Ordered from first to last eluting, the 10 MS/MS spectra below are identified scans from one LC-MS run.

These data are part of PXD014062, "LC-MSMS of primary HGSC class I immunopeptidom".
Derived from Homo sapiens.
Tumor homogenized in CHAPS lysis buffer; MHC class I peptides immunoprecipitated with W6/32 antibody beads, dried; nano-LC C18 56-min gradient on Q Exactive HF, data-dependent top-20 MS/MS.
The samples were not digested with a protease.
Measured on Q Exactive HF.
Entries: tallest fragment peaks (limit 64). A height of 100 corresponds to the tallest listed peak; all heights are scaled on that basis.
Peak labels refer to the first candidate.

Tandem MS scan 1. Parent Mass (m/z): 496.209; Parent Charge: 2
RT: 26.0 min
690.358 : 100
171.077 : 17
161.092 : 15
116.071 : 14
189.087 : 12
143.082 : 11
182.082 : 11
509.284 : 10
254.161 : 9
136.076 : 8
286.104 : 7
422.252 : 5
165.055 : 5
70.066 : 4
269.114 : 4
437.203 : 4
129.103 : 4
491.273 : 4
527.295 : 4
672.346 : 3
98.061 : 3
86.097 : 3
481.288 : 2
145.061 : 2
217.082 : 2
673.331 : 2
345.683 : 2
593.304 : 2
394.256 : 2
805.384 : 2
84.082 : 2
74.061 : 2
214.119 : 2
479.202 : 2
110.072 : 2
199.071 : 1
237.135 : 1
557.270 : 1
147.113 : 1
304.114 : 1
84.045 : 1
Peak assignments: 182.082 is y1 +Y, 269.114 is y2 +S, 145.061 is b2 +SG, 136.076 is imm. Y
Assignment: SGGSYRDSY (90%)

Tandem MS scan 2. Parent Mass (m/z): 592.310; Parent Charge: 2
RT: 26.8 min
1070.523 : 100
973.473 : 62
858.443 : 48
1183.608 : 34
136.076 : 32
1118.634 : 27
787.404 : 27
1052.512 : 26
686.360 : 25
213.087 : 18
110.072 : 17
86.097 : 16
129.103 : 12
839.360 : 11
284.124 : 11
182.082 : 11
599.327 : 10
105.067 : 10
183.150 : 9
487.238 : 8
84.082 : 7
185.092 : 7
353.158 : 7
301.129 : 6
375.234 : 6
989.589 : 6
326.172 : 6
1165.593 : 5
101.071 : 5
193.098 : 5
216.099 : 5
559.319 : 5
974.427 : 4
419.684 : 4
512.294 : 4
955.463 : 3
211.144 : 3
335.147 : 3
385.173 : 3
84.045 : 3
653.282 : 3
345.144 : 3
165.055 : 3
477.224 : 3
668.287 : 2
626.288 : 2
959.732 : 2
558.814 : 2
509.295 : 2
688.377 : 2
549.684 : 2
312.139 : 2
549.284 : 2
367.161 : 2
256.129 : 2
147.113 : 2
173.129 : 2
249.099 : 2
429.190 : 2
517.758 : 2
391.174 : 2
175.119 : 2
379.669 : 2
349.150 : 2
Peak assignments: 375.234 is y3 +RTV, 512.294 is y4 +H, 599.327 is y5 +S, 686.360 is y6 +S, 787.404 is y7 +T, 858.443 is y8 +A, 973.473 is y9 +D, 487.238 is y9++, 1070.523 is y10 +P, 211.144 is b2 +LP, 326.172 is b3 +D, 955.463 is y9-H2O, 1052.512 is y10-H2O, 183.150 is a2, 1183.608 is parent, 185.092 is int(PD-CO), 213.087 is int(PD), 284.124 is int(PDA), 385.173 is int(PDAT), 86.097 is imm. L/I, 110.072 is imm. H
Assignment: LPDATSSHRTV (99%)

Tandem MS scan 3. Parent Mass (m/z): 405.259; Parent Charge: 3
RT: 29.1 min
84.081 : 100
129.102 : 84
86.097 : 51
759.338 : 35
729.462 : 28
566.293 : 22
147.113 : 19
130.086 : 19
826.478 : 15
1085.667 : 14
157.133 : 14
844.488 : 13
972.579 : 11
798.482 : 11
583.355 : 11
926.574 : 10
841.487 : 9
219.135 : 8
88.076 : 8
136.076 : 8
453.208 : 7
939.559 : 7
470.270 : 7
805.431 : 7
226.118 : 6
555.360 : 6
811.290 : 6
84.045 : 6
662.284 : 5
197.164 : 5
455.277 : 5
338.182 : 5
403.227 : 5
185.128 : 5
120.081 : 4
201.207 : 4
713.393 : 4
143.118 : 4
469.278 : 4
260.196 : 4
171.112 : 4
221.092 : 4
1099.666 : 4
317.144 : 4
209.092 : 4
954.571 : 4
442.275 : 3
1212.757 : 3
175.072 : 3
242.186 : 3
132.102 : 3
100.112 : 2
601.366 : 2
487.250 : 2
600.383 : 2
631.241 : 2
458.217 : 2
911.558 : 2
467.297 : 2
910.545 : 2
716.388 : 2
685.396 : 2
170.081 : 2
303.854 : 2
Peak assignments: 147.113 is y1 +K, 260.196 is y2 +L, 729.462 is y6, 844.488 is y7 +D, 972.579 is y8 +K, 1085.667 is y9 +L, 242.186 is b2 +KL, 841.487 is b7, 954.571 is b8 +I, 129.102 is y1-H2O, 130.086 is y1-NH3, 826.478 is y7-H2O, 467.297 is b4-H2O, 469.278 is b8-NH3++, 926.574 is a8, 470.270 is int(AREI), 84.045 is imm. E-H2O, 84.081 is imm. K-NH3, 86.097 is imm. L/I
Assignment: KLKDAREILK (99%)

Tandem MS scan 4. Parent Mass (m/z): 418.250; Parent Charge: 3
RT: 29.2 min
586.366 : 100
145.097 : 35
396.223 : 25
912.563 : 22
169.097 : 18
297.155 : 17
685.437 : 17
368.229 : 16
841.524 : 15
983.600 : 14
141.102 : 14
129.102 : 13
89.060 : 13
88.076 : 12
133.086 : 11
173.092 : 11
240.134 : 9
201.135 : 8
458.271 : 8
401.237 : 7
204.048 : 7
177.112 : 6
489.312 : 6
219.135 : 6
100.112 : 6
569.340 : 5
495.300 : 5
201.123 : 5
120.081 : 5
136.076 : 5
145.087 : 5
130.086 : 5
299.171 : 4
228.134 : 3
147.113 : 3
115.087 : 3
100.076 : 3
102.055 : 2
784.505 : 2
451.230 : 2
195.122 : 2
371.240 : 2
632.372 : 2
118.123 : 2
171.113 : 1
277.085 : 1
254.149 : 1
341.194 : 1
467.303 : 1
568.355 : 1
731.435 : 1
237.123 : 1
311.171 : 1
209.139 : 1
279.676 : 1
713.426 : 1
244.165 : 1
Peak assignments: 147.113 is y1 +K, 489.312 is y4 +SRV, 586.366 is y5 +P, 685.437 is y6 +V, 784.505 is y7 +V, 841.524 is y8 +G, 912.563 is y9 +A, 983.600 is y10 +A, 173.092 is b2 +TA, 129.102 is y1-H2O, 130.086 is y1-NH3, 568.355 is y5-H2O, 569.340 is y5-NH3, 451.230 is b6-H2O, 145.097 is a2, 141.102 is int(AP-CO), 169.097 is int(AP), 228.134 is int(AGV), 240.134 is int(APA), 297.155 is int(PAAG), 299.171 is int(AAGV), 311.171 is int(APAA), 341.194 is int(PSR), 396.223 is int(PAAGV)
Assignment: TAPAAGVVPSRVK (99%)

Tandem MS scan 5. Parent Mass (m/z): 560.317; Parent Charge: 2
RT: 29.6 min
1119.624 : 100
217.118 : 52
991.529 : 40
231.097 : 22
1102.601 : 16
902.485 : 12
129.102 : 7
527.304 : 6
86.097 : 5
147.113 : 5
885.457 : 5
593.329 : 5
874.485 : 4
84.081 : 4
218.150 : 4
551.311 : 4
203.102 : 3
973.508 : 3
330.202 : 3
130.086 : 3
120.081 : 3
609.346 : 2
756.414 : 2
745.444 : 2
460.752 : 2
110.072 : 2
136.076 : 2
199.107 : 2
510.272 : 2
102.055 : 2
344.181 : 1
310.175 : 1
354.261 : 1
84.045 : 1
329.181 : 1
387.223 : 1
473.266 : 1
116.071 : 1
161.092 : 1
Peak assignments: 147.113 is y1 +K, 218.150 is y2 +A, 593.329 is y5 +VFE, 527.304 is b4, 387.223 is b6++ +VF, 902.485 is b7 +E, 129.102 is y1-H2O, 130.086 is y1-NH3, 329.181 is y3-H2O, 510.272 is b4-NH3, 609.346 is b5-NH3, 756.414 is b6-NH3, 885.457 is b7-NH3, 874.485 is a7, 551.311 is parent-H2O++, 1119.624 is parent, 84.045 is imm. E-H2O, 84.081 is imm. K-NH3, 102.055 is imm. E, 120.081 is imm. F
Assignment: RVRDVFEAK (99%)

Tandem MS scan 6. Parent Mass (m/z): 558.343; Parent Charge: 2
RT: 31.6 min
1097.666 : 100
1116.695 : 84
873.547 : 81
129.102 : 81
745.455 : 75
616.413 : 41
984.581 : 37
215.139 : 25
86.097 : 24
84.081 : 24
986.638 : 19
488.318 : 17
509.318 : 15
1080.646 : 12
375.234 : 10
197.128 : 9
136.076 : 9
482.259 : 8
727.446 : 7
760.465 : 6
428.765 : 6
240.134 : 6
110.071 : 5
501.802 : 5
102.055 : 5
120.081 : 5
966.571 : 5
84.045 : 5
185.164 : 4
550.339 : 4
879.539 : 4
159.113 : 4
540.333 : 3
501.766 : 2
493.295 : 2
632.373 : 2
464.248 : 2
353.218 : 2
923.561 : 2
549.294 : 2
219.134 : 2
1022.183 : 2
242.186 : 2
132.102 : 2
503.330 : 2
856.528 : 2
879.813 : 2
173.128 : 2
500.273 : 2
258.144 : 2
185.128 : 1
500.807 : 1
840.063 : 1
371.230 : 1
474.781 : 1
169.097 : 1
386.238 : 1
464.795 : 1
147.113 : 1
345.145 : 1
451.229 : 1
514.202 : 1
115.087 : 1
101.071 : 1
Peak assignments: 132.102 is y1 +I, 219.134 is y2 +S, 375.234 is y3 +R, 488.318 is y4 +L, 616.413 is y5 +K, 745.455 is y6 +E, 873.547 is y7 +K, 986.638 is y8 +L, 371.230 is b3 +ELK, 500.273 is b4 +E, 984.581 is b8, 727.446 is y6-H2O, 856.528 is y7-NH3, 428.765 is y7-NH3++, 353.218 is b3-H2O, 482.259 is b4-H2O, 879.539 is b7-H2O, 966.571 is b8-H2O, 102.055 is a1, 215.139 is a2, 240.134 is int(KE-H2O), 242.186 is int(LK), 258.144 is int(KE), 386.238 is int(KEK), 84.045 is imm. E-H2O, 84.081 is imm. K-NH3, 86.097 is imm. L/I
Assignment: ELKEKLRSI (99%)

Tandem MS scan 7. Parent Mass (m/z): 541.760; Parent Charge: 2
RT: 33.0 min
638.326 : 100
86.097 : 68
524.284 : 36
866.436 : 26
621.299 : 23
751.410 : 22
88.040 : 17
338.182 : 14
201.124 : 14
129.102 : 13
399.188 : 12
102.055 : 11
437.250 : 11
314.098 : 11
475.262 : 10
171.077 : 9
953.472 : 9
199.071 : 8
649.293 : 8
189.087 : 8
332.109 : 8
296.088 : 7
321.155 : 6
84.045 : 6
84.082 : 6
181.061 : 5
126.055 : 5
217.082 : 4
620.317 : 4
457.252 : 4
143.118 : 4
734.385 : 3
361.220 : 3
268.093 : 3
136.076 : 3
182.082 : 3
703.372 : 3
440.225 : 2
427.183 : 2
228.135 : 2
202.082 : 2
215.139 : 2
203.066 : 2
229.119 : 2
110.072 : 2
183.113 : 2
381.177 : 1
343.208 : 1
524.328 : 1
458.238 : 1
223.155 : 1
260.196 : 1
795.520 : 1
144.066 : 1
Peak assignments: 182.082 is y1 +Y, 338.182 is y2 +R, 437.250 is y3 +V, 524.284 is y4 +S, 638.326 is y5 +N, 751.410 is y6 +I, 866.436 is y7 +D, 953.472 is y8 +S, 217.082 is b2 +ES, 332.109 is b3 +D, 321.155 is y2-NH3, 620.317 is y5-H2O, 621.299 is y5-NH3, 734.385 is y6-NH3, 199.071 is b2-H2O, 314.098 is b3-H2O, 427.183 is b4-H2O, 102.055 is a1, 189.087 is a2, 201.124 is int(DI-CO), 202.082 is int(NS), 203.066 is int(SD), 228.135 is int(IN), 229.119 is int(DI), 343.208 is int(SVR), 457.252 is int(NSVR), 84.045 is imm. E-H2O, 86.097 is imm. L/I, 88.040 is imm. D, 136.076 is imm. Y
Assignment: ESDINSVRY (99%)

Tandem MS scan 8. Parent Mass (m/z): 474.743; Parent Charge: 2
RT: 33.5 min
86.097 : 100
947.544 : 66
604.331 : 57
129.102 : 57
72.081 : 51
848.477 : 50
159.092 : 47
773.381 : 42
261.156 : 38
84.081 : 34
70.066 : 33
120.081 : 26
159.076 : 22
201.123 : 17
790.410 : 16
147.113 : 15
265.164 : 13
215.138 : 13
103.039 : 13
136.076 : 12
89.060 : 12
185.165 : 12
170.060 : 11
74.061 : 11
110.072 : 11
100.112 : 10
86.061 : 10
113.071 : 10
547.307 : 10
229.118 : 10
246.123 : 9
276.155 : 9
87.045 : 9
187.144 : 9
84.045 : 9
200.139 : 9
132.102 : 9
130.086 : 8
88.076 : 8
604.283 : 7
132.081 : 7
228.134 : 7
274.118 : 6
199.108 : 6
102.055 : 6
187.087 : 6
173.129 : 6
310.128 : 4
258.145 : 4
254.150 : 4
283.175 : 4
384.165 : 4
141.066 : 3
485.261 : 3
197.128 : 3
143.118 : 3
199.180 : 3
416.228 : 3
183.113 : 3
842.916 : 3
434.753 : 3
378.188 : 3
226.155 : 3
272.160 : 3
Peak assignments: 147.113 is y1 +K, 276.155 is y2 +E, 547.307 is y5 +GTI, 604.331 is y6 +G, 790.410 is y7 +W, 159.076 is b2 +AS, 129.102 is y1-H2O, 130.086 is y1-NH3, 258.145 is y2-H2O, 773.381 is y7-NH3, 141.066 is b2-H2O, 384.165 is b4-H2O, 254.150 is int(GTI-H2O), 272.160 is int(GTI), 74.061 is imm. T, 84.045 is imm. E-H2O, 84.081 is imm. K-NH3, 86.097 is imm. L/I, 102.055 is imm. E, 159.092 is imm. W
Assignment: ASWGGTIEK (99%)

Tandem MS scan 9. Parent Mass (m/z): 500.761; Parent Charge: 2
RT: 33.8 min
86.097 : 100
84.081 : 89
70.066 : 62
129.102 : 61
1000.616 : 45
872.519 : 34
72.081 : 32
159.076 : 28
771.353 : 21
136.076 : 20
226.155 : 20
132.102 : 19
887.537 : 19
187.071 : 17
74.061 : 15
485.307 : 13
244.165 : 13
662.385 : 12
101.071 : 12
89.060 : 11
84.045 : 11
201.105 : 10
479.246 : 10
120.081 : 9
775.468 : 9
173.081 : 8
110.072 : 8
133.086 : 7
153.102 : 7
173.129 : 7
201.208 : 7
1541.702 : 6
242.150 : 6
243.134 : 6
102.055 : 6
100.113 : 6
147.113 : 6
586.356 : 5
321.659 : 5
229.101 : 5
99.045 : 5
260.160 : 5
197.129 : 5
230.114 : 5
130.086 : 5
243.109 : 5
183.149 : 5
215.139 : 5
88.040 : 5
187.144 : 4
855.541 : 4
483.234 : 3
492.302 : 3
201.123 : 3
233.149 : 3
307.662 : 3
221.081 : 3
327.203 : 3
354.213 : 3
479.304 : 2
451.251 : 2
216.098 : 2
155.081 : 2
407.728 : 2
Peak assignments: 132.102 is y1 +I, 260.160 is y2 +Q, 485.307 is y4 +PK, 586.356 is y5 +T, 407.728 is y7++ +PM, 187.071 is b2 +DA, 242.150 is y2-H2O, 243.134 is y2-NH3, 88.040 is a1, 159.076 is a2, 327.203 is int(TPK), 354.213 is int(PKQ), 70.066 is imm. P, 74.061 is imm. T, 84.045 is imm. Q-NH3, 84.081 is imm. K-NH3, 86.097 is imm. L/I, 101.071 is imm. Q
Assignment: DAPMTPKQI (99%)

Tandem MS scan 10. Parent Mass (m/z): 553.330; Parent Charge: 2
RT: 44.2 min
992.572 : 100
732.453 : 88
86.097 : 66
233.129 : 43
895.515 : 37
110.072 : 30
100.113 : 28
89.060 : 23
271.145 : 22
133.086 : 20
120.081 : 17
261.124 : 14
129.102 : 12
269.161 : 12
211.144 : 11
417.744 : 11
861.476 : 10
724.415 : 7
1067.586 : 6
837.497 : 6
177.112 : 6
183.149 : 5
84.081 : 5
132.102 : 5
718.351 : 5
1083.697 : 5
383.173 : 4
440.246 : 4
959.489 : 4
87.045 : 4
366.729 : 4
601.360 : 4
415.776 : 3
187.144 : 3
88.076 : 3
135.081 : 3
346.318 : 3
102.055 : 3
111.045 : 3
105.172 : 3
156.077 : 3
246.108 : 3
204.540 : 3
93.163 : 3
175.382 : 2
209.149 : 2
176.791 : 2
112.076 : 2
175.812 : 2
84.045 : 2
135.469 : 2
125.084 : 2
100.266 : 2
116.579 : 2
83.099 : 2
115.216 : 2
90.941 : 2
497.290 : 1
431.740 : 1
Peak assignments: 132.102 is y1 +L, 269.161 is y2 +H, 732.453 is y6, 366.729 is y6++, 895.515 is y7 +Y, 992.572 is y8 +P, 211.144 is b2 +IP, 724.415 is b6, 837.497 is b7 +I, 183.149 is a2, 233.129 is int(PY-CO), 261.124 is int(PY), 601.360 is int(PRPIH), 86.097 is imm. L/I, 110.072 is imm. H
Assignment: IPYPRPIHL (98%)